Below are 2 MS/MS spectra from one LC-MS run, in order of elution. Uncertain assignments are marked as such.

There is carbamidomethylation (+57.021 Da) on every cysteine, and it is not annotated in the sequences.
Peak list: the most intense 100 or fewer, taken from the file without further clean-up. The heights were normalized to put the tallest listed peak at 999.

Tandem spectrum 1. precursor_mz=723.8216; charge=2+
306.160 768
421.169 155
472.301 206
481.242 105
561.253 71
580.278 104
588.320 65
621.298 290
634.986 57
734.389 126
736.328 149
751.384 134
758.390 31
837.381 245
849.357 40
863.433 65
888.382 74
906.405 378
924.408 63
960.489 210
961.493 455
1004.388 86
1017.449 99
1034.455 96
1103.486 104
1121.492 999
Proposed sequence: EYVMSTGACSVSR
ID confidence: 80%
Peak annotations: y(7)+ 736.33, y(8)+ 837.38, y(9)+ 924.41, y(9)-H2O+ 906.41

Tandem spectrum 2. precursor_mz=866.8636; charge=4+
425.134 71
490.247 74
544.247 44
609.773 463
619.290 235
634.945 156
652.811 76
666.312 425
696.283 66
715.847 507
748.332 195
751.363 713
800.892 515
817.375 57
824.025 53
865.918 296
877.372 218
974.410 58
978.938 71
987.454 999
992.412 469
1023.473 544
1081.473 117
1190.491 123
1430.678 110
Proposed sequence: no peptide assigned

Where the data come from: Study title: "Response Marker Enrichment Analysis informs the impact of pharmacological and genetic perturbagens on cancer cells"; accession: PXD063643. The biological source of the sample is Homo sapiens. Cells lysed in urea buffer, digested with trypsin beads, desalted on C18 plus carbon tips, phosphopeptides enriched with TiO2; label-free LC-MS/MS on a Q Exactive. Recorded for this sample: strain: MV4-11; material: acute myeloid leukaemia cell line cells; health: acute myeloid leukaemia; treatment: cytarabine; dose: 2 µM; time: 24 h; extract: phosphopeptide enrichment (TiO2). Enzyme used for proteolysis: trypsin. MS used: Q Exactive.